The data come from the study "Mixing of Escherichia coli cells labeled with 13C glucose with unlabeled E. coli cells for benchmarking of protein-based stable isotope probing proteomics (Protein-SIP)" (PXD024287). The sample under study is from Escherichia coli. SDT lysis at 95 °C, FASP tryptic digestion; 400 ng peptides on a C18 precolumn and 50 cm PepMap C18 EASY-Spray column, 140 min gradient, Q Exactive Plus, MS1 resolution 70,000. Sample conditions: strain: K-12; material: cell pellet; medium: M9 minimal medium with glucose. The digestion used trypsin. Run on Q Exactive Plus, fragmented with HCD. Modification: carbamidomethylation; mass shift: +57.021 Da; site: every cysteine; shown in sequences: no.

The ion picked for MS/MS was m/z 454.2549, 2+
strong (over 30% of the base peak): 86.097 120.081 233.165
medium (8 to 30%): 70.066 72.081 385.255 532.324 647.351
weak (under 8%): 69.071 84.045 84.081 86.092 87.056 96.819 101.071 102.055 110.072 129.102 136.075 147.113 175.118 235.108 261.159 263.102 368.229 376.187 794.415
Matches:
* IFDFPLR [0.99]
Elemental formula: C45H66N10O10 | Precursor error: -1.2 ppm | Protein: Glyoxalase ElbB (elbB, P0ABU5)
What each peak is:
175.118  y1
385.255  y3
532.324  y4
647.351  y5
794.415  y6
261.159  b2
376.187  b3
368.229  y3-NH3
233.165  a2
235.108  internal FD-CO
263.102  internal FD
70.066  imm P
86.097  imm L/I
120.081  imm F